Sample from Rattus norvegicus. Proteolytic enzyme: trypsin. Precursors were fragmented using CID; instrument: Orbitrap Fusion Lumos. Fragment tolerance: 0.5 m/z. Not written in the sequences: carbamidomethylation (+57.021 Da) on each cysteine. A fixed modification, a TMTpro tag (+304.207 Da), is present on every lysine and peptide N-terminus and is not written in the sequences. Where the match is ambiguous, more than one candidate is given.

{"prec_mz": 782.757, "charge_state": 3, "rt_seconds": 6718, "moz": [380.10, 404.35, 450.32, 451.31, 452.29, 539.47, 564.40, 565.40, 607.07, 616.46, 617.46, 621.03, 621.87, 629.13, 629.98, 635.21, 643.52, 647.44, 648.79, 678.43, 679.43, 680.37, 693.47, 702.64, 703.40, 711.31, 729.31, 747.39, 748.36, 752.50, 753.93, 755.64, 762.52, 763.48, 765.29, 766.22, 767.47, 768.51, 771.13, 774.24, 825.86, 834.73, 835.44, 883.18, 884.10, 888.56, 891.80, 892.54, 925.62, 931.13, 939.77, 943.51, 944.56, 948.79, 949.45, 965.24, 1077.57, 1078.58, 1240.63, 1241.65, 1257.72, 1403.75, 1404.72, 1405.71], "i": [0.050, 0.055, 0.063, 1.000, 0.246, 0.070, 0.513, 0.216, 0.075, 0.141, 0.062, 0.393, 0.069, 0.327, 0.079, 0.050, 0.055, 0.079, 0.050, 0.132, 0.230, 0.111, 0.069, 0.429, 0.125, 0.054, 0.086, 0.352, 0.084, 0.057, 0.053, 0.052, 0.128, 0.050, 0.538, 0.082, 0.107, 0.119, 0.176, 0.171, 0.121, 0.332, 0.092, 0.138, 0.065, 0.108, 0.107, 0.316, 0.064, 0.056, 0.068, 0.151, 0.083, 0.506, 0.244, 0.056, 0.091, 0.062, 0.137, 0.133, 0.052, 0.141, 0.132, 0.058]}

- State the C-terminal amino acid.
  K (lysine).

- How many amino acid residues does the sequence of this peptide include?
  14 amino acid residues.

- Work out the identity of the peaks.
  y1 +K 451.31
y2 +I 564.40
y3 +D 679.43
y5 +YT 943.51
y7++ +YY 635.21
b1 +V 404.35
b3 +LV 616.46
b4 +M 747.39
b7 +TND 1077.57
b7++ 539.47
b8 +Y 1240.63
b8++ 621.03
b9 +Y 1403.75
b9++ 702.64
b11++ +YT 834.73
b12++ +D 891.80
b13++ +I 948.79
y4-H2O 762.52
y5-H2O 925.62
b12-H2O++ 883.18
b11-H2O++ or b11-NH3++ 825.86
y1 13C 452.29
y2 13C 565.40
b3 13C 617.46
y3 13C 680.37
b4 13C 748.36
b7 13C 1078.58
b8 13C 1241.65
b9 13C 1404.72

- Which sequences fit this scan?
  VLVMTNDYYYTDIK
Match confidence: confident

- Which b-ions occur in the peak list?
  b1, b3, b4, b7, b8, b9, b11, b12 and b13.